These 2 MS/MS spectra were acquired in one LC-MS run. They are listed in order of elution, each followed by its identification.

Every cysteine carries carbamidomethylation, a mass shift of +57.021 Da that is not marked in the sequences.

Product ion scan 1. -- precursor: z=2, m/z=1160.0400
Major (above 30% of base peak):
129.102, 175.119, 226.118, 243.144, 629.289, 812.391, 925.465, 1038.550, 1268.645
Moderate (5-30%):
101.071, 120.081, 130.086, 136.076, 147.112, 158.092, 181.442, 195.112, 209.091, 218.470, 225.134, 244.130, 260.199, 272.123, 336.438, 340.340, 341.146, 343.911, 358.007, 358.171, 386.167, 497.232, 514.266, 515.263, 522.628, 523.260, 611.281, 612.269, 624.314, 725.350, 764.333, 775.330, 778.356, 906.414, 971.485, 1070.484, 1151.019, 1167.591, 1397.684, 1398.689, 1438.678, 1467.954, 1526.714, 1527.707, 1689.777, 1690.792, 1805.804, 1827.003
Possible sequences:
#1 DGVNKDYEETELISTTANYR via the M+1 peak | 90%
Modifications: none
Cleavages seen: 15 of 19
Source protein: Protein Red (IK, Q13123)
Residues whose order the peaks leave open: D1-V3, A17-Y19
What each peak is: 136.076 [imm Y], 158.092 [y1-NH3], 175.119 [y1], 243.144 [int. NK], 244.130 [a3], 272.123 [b3], 358.171 [a4], 386.167 [b4], 497.232 [b5-NH3], 514.266 [b5], 523.260 [y4], 611.281 [b6-H2O], 612.269 [b6-NH3], 624.314 [y5], 629.289 [b6], 725.350 [y6], 775.330 [b7-NH3], 812.391 [y7], 925.465 [y8], 1038.550 [y9], 1151.019 [precursor-NH3 2+], 1167.591 [y10], 1268.645 [y11], 1397.684 [y12], 1398.689 [y12 isotope], 1526.714 [y13], 1527.707 [y13 isotope], 1689.777 [y14], 1690.792 [y14 isotope]

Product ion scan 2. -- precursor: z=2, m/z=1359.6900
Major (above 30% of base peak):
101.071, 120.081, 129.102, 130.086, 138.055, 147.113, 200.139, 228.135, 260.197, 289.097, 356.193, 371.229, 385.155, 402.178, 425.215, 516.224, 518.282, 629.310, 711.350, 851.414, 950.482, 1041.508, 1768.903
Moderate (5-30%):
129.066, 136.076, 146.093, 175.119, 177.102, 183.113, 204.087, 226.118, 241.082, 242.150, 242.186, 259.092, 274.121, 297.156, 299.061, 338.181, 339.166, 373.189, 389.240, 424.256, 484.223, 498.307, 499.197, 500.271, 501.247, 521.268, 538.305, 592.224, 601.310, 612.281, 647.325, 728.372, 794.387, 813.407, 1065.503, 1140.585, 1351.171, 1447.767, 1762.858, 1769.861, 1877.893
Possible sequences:
#1 NLQCLVIDEADRILDVGFEEELK | 99%
Modifications: only the fixed ones
Cleavages seen: 17 of 22
Source protein: ATP-dependent RNA helicase DDX18 (DDX18, Q9NVP1)
Residues whose order the peaks leave open: N1-L2, E9-D11, R12-L14
What each peak is: 101.071 [imm Q], 120.081 [imm F], 129.102 [y1-H2O], 130.086 [y1-NH3], 147.113 [y1], 200.139 [a2], 228.135 [b2], 241.082 [int. EE-H2O], 242.150 [int. LQ], 242.186 [y2-H2O], 259.092 [int. EE], 260.197 [y2], 274.121 [int. CL], 289.097 [int. QC], 338.181 [b3-H2O], 339.166 [b3-NH3], 356.193 [b3], 371.229 [y3-H2O], 373.189 [int. CLV], 389.240 [y3], 402.178 [int. LQC], 498.307 [int. DRIL], 499.197 [b4-NH3], 500.271 [y4-H2O], 501.247 [y4-NH3], 516.224 [b4], 518.282 [y4], 601.310 [a5], 612.281 [b5-NH3], 629.310 [b5], 647.325 [y5], 711.350 [b6-NH3], 728.372 [b6], 794.387 [y6], 851.414 [y7], 950.482 [y8], 1065.503 [y9], 1351.171 [precursor-NH3 2+], 1447.767 [y12], 1762.858 [y15], 1768.903 [b15], 1877.893 [y16]

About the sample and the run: The origin of the sample is Homo sapiens. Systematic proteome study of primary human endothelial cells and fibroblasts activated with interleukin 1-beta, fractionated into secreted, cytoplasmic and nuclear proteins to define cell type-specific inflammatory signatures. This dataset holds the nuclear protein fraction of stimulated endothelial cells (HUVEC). The proteins underwent trypsin digestion. Fragmentation: HCD.